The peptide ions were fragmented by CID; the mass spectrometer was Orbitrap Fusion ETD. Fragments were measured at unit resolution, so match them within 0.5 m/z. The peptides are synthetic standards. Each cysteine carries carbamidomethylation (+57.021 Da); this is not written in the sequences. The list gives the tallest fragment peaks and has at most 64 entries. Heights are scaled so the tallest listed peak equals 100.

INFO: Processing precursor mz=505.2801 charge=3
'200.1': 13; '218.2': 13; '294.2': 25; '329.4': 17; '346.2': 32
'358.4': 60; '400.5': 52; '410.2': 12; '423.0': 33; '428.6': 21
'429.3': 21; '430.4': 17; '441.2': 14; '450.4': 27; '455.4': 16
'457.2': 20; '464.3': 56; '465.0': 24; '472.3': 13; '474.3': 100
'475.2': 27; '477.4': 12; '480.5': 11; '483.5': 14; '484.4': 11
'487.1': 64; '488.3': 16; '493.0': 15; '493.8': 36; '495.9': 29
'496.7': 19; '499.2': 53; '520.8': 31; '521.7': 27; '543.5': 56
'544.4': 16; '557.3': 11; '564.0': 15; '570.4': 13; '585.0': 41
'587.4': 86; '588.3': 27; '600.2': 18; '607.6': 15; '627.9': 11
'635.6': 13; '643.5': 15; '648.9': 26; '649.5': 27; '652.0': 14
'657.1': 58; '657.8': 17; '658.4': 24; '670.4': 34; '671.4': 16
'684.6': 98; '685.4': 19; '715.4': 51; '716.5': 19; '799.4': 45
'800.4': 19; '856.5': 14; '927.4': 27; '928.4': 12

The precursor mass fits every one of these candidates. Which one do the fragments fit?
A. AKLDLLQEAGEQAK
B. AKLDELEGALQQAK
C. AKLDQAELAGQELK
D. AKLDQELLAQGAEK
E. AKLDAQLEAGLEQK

B
Series b and y, matched ions: 12 for A, 25 for B, 7 for C, 8 for D and 6 for E.

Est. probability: 99%
Fragment annotation: 474.3 (y4+), 684.6 (b13++), 587.4 (y5+), 358.4 (y7++), 464.3 (b9++), 499.2 (precursor-H2O+++), 400.5 (b7++), 715.4 (y7+), 799.4 (b7+), 585.0 (b11++), 670.4 (b6+), 423.0 (y8++), 346.2 (y3+), 520.8 (b10++), 475.2 (y4+ 13C), 927.4 (b9+), 588.3 (y5+ 13C), 648.9 (b12++ or y12-H2O++), 294.2 (y5++), 658.4 (y6+), 457.2 (y4-NH3+), 716.5 (y7+ 13C), 800.4 (b7+ 13C), 657.8 (y12++), 671.4 (b6+ 13C), 455.4 (b9-H2O++), 856.5 (b8+), 218.2 (y2+), 200.1 (b2+), 928.4 (b9+ 13C), 410.2 (b4-H2O+), 557.3 (b5+)